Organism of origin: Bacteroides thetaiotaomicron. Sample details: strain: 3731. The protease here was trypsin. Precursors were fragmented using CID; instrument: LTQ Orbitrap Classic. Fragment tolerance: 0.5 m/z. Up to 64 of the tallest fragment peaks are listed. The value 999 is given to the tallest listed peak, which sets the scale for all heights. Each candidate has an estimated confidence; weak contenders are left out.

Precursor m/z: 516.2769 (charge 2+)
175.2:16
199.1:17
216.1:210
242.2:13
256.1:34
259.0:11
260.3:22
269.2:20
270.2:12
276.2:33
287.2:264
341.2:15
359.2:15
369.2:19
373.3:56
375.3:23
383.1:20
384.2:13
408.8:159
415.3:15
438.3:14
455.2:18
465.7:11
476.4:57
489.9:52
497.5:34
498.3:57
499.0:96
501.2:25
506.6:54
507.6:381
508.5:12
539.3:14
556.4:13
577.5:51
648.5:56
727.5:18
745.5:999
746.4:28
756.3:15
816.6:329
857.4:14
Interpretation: TNAPATTVTR
Confidence: confident
Mods: none | Calculated monoisotopic mass: 1030.5407 Da | Mass error: -1.4 ppm | Explained intensity: 81% | Bonds covered: 8 of 9 | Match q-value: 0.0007 | From protein: DNA-directed RNA polymerase subunit omega (BatF92_24970, A0A0P0EZG0) | Location: 6-15 | Protein's organism: Bacteroides thetaiotaomicron
Fragment assignments: 175.2 [y1], 216.1 [b2], 269.2 [b3-H2O], 276.2 [y2], 287.2 [b3], 373.3 [y7++], 375.3 [y3], 408.8 [y8++], 455.2 [b5], 476.4 [y4], 507.6 [parent-H2O++], 577.5 [y5], 648.5 [y6], 745.5 [y7], 746.4 [y7 isotope], 816.6 [y8]